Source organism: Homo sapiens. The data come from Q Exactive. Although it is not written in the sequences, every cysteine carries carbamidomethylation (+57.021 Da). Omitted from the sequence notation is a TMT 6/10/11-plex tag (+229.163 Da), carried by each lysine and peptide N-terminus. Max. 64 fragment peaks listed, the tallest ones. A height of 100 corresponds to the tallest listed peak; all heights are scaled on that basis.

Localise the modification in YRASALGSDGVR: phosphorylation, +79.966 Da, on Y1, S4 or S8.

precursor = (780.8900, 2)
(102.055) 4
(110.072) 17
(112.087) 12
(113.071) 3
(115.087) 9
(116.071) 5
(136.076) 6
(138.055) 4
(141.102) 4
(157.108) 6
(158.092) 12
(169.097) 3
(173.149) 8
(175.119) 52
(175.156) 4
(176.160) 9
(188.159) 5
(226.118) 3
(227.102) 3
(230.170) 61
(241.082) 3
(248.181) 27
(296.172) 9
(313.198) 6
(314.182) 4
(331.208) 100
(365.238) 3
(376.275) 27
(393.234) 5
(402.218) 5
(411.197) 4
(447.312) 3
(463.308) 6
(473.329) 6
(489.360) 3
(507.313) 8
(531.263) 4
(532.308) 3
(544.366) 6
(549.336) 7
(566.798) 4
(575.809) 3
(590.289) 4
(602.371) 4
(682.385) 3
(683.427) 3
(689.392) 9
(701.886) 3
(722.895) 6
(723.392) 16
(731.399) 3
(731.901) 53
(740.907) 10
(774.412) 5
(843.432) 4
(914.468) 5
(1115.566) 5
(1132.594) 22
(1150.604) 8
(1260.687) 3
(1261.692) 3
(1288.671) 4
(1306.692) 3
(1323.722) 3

b1 at 393.234 and b2 at 549.336 can be explained by S4 but not by Y1. A fit to y6 at 590.289 and y8 at 774.412 is obtained with S4 and not with S8. The position is S4, as in YRAS[Phospho]ALGSDGVR.

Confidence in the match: secure, 99%
Peak labels: imm R-NH3 (112.09), imm Y (136.08), y1-H2O (157.11), y1-NH3 (158.09), y1 (175.12), intact tag (230.17), y3-H2O (313.20), y3-NH3 (314.18), y3 (331.21), a1 (365.24), b1 (393.23), b2-NH3 (532.31), b2 (549.34), b9-H3PO4++ (566.80), y6 (590.29), b4-H3PO4 (689.39), parent-H3PO4++ (731.90), y8 (774.41), y9-H3PO4 (843.43), y10-H3PO4 (914.47), b9-H3PO4 (1132.59)